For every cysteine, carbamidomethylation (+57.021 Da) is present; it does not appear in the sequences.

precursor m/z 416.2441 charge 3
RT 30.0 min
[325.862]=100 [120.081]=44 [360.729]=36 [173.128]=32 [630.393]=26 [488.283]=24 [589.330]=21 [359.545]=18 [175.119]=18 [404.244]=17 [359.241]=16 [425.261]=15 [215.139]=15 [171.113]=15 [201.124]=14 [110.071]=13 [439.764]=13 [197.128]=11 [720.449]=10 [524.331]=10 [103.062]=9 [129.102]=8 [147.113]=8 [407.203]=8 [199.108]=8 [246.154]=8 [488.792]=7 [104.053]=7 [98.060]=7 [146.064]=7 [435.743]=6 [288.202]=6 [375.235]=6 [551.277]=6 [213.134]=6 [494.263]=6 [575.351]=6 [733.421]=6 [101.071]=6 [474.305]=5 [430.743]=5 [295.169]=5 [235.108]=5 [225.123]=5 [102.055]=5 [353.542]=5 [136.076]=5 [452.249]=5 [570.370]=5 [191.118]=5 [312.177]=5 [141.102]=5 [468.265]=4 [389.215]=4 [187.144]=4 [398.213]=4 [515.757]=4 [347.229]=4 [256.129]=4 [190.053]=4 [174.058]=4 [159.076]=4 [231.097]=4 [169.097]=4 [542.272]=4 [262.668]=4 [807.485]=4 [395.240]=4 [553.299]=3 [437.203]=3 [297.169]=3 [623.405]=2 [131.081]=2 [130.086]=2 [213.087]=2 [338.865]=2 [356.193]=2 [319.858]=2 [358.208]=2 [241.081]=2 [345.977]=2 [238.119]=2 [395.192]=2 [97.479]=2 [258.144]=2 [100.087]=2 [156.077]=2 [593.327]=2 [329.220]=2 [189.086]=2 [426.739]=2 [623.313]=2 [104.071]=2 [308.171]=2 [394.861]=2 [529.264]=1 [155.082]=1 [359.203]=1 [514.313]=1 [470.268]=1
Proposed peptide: (ac)-KTPASPVVHIR
Match probability: 80%
Other contenders: K(ac)TPASPVVHIR, 10%
Protein match: Heterogeneous nuclear ribonucleoprotein L (HNRNPL, P14866); Protein positions: 97-107; Taxon: Homo sapiens; Neutral mass: 1245.710 Da
Peak annotations for the first candidate: [(325.86, "y9+++"), (360.73, "y6++"), (488.28, "y9++"), (359.55, "y10+++"), (175.12, "y1"), (404.24, "y7++"), (425.26, "y3"), (171.11, "b1"), (110.07, "imm(H)"), (439.76, "y8++"), (720.45, "y6"), (524.33, "y4"), (288.20, "y2"), (213.13, "y3++"), (452.25, "internal PASPV"), (256.13, "internal PAS"), (262.67, "y4++"), (807.49, "y7"), (395.24, "y7-H2O++"), (623.41, "y5"), (238.12, "internal PAS-H2O")]

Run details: The sample derives from Homo sapiens. Recorded for this sample: strain: U2OS; extract: His10-SUMO-2 conjugate purification (denaturing). The fragments were produced by HCD.